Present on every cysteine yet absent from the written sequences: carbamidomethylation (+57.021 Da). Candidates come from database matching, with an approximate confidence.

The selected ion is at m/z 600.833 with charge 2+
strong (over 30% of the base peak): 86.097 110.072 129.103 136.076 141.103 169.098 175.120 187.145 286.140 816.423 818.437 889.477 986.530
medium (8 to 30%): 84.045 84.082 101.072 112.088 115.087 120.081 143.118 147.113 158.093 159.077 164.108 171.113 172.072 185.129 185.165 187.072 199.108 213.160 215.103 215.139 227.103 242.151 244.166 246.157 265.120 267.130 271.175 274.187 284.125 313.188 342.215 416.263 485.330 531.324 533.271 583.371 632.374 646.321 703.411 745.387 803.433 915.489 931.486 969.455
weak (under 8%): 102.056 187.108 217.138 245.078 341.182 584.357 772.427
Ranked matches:
1. TLPADATTAALR (prob. 99%)
Mods: none; Share of listed intensity explained: 41%; Order taken from the database: T1-L2, T8-L11
Fragment annotation: immonium L/I (86.10) | immonium R-NH3 (112.09) | y1-NH3 (158.09) | y1 (175.12) | a2 (187.15) | b2 (215.14) | y2-NH3 (271.18) | int PAD (284.13) | y3-NH3 (342.22) | y5 (531.32) | y6 (632.37) | y7 (703.41) | y8 (818.44) | y9 (889.48) | y10 (986.53)

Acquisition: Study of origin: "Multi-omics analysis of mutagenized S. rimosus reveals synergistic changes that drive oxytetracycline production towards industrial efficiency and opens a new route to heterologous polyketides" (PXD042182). The specimen is from Streptomyces rimosus subsp. rimosus. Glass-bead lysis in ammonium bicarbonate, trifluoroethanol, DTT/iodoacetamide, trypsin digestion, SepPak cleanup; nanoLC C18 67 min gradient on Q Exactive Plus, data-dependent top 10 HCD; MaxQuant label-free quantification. The digest was prepared with trypsin. These are deconvoluted peaks, so an ion of higher charge, the precursor included, can appear at its 1+ m/z.